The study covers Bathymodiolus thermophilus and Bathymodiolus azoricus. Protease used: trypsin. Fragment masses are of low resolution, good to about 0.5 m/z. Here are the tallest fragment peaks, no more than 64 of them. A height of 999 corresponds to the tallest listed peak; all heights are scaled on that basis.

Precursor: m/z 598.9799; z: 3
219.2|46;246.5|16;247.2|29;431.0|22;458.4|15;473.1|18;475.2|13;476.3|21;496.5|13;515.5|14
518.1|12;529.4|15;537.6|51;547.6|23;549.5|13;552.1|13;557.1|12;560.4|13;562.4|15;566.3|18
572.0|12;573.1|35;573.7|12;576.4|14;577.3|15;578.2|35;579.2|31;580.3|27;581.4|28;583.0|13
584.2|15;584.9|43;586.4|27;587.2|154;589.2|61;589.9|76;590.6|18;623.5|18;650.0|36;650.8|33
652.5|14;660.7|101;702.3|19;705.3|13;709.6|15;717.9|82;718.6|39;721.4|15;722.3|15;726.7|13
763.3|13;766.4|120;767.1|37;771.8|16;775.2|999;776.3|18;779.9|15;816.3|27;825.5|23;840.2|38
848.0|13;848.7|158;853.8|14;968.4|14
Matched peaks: 247.2 (b2); 476.3 (b4); 573.1 (y5); 587.2 (y10 2+); 717.9 (y12 2+); 766.4 (b13-H2O 2+ or y13-NH3 2+); 775.2 (y13 2+ or b13 2+); 816.3 (y7); 848.7 (y14 2+)
Leading candidate: VFNDFVKENEDLVVK
Certainty: near certain, 99%
Modifications: none
Chemical formula: C82H127N19O26
Precursor mass error: -1.2 ppm
Backbone bonds with an ion: 7 of 14
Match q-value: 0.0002
Observed mass: 1793.918 Da
Order taken from the database: V6-E8, N9-E10, D11-K15